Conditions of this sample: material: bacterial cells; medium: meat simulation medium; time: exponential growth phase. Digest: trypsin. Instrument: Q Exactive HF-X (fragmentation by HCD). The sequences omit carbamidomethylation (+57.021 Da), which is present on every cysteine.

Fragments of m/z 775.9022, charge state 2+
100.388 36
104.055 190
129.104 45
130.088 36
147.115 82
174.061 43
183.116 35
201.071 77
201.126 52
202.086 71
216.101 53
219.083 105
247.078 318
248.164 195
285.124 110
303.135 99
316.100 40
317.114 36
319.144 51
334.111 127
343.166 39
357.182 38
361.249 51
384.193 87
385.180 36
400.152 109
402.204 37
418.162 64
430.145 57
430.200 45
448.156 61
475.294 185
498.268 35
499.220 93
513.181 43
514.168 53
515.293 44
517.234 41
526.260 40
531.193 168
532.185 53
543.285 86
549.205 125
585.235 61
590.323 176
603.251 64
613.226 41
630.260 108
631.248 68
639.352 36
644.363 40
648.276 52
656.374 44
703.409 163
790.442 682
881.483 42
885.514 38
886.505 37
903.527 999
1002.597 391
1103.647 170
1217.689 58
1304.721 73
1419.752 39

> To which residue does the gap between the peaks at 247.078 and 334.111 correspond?
Subtraction gives 87.033, which matches the residue mass of serine (S) (87.032).

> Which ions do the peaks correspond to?
* 147.115 = y1
* 248.164 = y2
* 361.249 = y3
* 475.294 = y4
* 590.323 = y5
* 703.409 = y6
* 790.442 = y7
* 903.527 = y8
* 1002.597 = y9
* 1103.647 = y10
* 1217.689 = y11
* 1304.721 = y12
* 1419.752 = y13
* 247.078 = b2
* 334.111 = b3
* 448.156 = b4
* 549.205 = b5
* 648.276 = b6
* 129.104 = y1-H2O
* 130.088 = y1-NH3
* 885.514 = y8-H2O
* 886.505 = y8-NH3
* 316.100 = b3-H2O
* 430.145 = b4-H2O
* 531.193 = b5-H2O
* 630.260 = b6-H2O
* 631.248 = b6-NH3
* 219.083 = a2
* 183.116 = internal-TV-H2O
* 201.126 = internal-TV
* 202.086 = internal-SN
* 216.101 = internal-NT
* 285.124 = internal-SNT-H2O
* 303.135 = internal-SNT
* 317.114 = internal-DSN
* 343.166 = internal-LDN
* 402.204 = internal-SNTV
* 418.162 = internal-DSNT
* 430.200 = internal-SLDN
* 104.055 = imm(M)

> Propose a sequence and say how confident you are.
MDSNTVLSLDNITK, probability 99%

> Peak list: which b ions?
b2, b3, b4, b5 and b6.

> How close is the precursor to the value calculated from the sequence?
Using the theoretical m/z of 775.8902, one obtains an error of +15.5 ppm.